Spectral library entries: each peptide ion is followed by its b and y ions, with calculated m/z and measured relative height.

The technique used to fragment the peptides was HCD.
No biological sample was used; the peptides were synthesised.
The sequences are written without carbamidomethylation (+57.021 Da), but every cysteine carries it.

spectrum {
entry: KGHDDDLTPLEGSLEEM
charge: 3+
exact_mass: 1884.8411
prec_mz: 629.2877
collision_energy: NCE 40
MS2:
ion at 150.058, 100 y1
ion at 882.395, 56 b8
ion at 781.348, 23 b7
ion at 490.228, 21 b9++
ion at 668.263, 19 b6
ion at 441.701, 10 b8++
ion at 1092.532, 9 b10
ion at 553.237, 8 b5
ion at 323.183, 8 b3
ion at 438.210, 7 b4
ion at 611.291, 6 b11++
ion at 546.770, 6 b10++
ion at 334.635, 6 b6++
ion at 391.177, 5 b7++
ion at 279.101, 4 y2
ion at 639.802, 3 b12++
ion at 186.124, 3 b2
ion at 1221.575, 3 b11
ion at 1365.628, 2 b13
ion at 277.122, 1 b5++
}

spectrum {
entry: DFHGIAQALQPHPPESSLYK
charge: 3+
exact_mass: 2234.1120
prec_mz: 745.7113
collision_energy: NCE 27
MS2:
ion at 658.331, 100 b12++
ion at 918.486, 59 y17++
ion at 920.472, 51 y8
ion at 833.433, 40 y15++
ion at 147.113, 35 y1
ion at 400.162, 34 b3
ion at 1081.542, 26 b10
ion at 889.975, 24 y16++
ion at 1154.584, 22 y10
ion at 577.796, 18 y10++
ion at 1045.010, 17 b19++
ion at 641.304, 15 b6
ion at 460.740, 13 y8++
ion at 457.183, 13 b4
ion at 570.267, 13 b5
ion at 953.484, 13 b9
ion at 420.704, 11 b8++
ion at 299.166, 10 y5++
ion at 529.269, 9 y9++
}

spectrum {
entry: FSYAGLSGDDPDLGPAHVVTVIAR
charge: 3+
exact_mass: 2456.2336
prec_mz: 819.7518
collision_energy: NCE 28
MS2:
ion at 909.971, 100 y18++
ion at 722.917, 86 y14++
ion at 995.024, 62 y20++
ion at 866.455, 51 y17++
ion at 1030.542, 27 y21++
ion at 398.171, 23 b3
ion at 235.108, 21 b2
ion at 616.877, 19 y12++
ion at 966.513, 19 y19++
ion at 780.431, 18 y15++
ion at 469.208, 14 b4
ion at 1119.663, 14 y11
ion at 560.335, 13 y11++
ion at 1062.642, 10 y10
ion at 658.425, 10 y6
ion at 837.944, 9 y16++
ion at 639.314, 8 b6
ion at 526.230, 7 b5
ion at 559.356, 7 y5
ion at 757.493, 7 y7
ion at 531.825, 6 y10++
ion at 175.119, 5 y1
ion at 894.552, 5 y8
ion at 359.240, 5 y3
ion at 1112.074, 5 y22++
ion at 246.156, 5 y2
ion at 1232.747, 5 y12
ion at 726.346, 4 b7
ion at 1444.827, 4 y14
ion at 447.780, 3 y8++
ion at 674.391, 2 y13++
ion at 1155.590, 2 y23++
ion at 458.309, 2 y4
ion at 1013.421, 2 b10
ion at 965.589, 1 y9
ion at 783.367, 1 b8
ion at 898.394, 1 b9
}

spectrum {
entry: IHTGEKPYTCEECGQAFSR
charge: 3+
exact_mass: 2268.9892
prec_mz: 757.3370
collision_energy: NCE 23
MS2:
ion at 1010.430, 100 y17++
ion at 251.150, 50 b2
ion at 959.907, 21 y16++
ion at 825.367, 13 y7
ion at 723.322, 11 b12++
ion at 665.337, 10 y6
ion at 803.337, 10 b13++
ion at 352.198, 10 b3
ion at 954.410, 9 y8
ion at 480.257, 6 y4
ion at 931.396, 5 y15++
ion at 658.801, 5 b11++
ion at 409.219, 5 y3
ion at 1083.452, 5 y9
ion at 802.827, 4 y13++
ion at 866.875, 4 y14++
ion at 666.357, 4 b6
ion at 594.279, 4 b10++
ion at 262.151, 4 y2
ion at 1004.930, 3 b17++
ion at 895.877, 3 b15++
ion at 1604.647, 3 y13
ion at 1243.483, 3 y10
ion at 1344.531, 3 y11
ion at 622.245, 3 y10++
ion at 608.315, 2 y5
ion at 831.848, 2 b14++
ion at 1027.521, 2 b9
ion at 413.187, 2 y7++
ion at 175.119, 2 y1
ion at 1048.446, 2 b18++
ion at 926.473, 2 b8
ion at 538.262, 1 b5
ion at 463.740, 1 b8++
ion at 514.264, 1 b9++
ion at 672.769, 1 y11++
ion at 1078.960, 1 y18++
}

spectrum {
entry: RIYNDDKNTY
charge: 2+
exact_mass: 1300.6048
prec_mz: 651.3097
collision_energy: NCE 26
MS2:
ion at 560.773, 100 b9++
ion at 905.448, 78 b7
ion at 510.249, 45 b8++
ion at 777.353, 45 b6
ion at 662.326, 41 b5
ion at 283.129, 28 y2
ion at 1019.490, 22 b8
ion at 640.294, 12 y5
ion at 525.267, 10 y4
ion at 397.172, 9 y3
ion at 453.227, 8 b7++
ion at 433.256, 7 b3
ion at 182.081, 6 y1
ion at 270.192, 4 b2
}